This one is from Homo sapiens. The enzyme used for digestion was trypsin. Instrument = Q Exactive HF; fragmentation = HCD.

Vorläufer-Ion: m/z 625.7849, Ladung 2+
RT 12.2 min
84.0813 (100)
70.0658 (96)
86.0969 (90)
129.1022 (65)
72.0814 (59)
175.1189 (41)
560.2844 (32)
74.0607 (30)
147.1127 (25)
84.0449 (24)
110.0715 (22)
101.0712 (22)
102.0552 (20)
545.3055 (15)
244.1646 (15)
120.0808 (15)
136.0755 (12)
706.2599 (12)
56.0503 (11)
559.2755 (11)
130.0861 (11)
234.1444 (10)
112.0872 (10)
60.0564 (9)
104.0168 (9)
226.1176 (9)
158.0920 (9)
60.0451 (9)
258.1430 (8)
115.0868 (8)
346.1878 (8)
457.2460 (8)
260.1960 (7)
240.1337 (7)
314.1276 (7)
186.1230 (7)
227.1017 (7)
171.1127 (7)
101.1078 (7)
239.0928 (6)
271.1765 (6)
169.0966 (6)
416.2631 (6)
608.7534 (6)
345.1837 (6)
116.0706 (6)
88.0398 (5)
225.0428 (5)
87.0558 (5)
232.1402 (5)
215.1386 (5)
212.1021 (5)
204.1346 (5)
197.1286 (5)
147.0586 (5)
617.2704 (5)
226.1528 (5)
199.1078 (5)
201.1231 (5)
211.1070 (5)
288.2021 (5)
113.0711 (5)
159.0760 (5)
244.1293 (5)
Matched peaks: {"y1 +R": 175.1189, "y2 +I": 288.2021, "y3 +Q": 416.2631, "y4 +E": 545.3055, "b5": 706.2599, "y1-NH3": 158.0920, "y2-NH3": 271.1765, "b2-NH3": 314.1276, "a1": 147.0586, "precursor-NH3++": 617.2704, "E-H2O immonium": 84.0449, "L/I immonium": 86.0969, "D immonium": 88.0398, "Q immonium": 101.0712, "E immonium": 102.0552, "R-NH3 immonium": 112.0872}
Sequences that fit:
  C(pam)REMDEQIR | 0.98
Modified residues: propionamide on C1
Formula: C48H83N17O18S2
Monoisotopic mass: 1249.5543 Da
Matched intensity: 28%
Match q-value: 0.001